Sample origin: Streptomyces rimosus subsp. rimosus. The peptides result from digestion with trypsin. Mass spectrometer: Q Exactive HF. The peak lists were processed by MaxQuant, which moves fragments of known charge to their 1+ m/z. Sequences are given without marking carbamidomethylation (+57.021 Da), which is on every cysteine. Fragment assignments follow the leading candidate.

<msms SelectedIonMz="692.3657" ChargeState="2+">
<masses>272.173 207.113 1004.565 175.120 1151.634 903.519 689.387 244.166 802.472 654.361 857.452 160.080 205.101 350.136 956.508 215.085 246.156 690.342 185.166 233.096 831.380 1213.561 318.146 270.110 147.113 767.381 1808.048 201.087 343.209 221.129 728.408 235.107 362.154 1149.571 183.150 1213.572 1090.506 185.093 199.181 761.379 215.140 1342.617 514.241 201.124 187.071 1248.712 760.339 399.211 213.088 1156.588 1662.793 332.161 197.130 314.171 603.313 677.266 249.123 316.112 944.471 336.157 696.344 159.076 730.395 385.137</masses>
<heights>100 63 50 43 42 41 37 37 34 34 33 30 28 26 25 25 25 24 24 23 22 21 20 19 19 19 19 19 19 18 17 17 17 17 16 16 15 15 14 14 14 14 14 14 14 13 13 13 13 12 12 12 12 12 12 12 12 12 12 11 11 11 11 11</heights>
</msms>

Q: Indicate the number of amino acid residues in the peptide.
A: 12 amino acid residues.

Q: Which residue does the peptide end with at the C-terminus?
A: Lysine (K)

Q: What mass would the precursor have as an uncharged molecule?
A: A neutral mass of 1382.717 Da follows from (m/z − 1.00728) × 2.

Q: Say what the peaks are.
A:
y1 +K 147.113
y6 689.387
y7 +L 802.472
y8 +T 903.519
y9 +T 1004.565
y10 +F 1151.634
b2 +MT 233.096
b2-H2O 215.085
b3-H2O 362.154
a2 205.101

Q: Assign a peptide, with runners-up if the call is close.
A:
#1 MTFTTLSEQVVK	near certain

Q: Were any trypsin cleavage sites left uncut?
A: No.

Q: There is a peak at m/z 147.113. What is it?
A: The peak at m/z 147.113 is the ion y1, which here means the last residue (K), charge 1+.